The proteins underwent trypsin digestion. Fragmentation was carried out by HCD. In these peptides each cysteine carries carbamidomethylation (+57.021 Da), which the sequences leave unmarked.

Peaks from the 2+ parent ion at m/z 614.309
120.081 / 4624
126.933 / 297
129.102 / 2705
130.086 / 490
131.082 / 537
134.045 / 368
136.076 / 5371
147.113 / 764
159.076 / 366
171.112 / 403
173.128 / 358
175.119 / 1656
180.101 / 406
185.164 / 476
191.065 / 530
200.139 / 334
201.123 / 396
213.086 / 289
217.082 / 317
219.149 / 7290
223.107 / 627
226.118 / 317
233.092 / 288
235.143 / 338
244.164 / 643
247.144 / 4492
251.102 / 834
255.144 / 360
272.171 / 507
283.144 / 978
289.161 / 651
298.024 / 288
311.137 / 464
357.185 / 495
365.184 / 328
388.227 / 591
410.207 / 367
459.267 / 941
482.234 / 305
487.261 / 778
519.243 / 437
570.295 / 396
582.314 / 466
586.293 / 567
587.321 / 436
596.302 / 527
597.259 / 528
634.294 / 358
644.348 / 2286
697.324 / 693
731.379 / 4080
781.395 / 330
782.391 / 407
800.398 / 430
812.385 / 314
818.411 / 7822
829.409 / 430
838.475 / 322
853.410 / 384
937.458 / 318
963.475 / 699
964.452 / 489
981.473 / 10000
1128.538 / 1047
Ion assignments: y1 +R at 175.12; y2 +N at 289.16; y3 +V at 388.23; y4 +A at 459.27; y5 +Q at 587.32; y6 +G at 644.35; y7 +S at 731.38; y8 +S at 818.41; y9 +Y at 981.47; y10 +F at 1128.54; b2 +VF at 247.14; b3 +Y at 410.21; y5-NH3 at 570.30; y7-H2O 2+ at 357.19; y8-H2O at 800.40; y9-NH3 at 964.45; y9-H2O 2+ at 482.23; a2 at 219.15; internal AV at 171.11; internal YS-CO at 223.11; internal YS-H2O at 233.09; internal YS at 251.10; internal FY-CO at 283.14; internal FY at 311.14; imm F at 120.08; imm Y at 136.08
Hits: {"VFYSSGQAVNR": "very strong, 99%"}
Molecular formula: C54H82N16O17
Intensity explained: 75%
Bond coverage: 10 of 10
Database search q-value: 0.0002
Measured neutral mass: 1226.603 Da
Order not fixed by the main ion series: none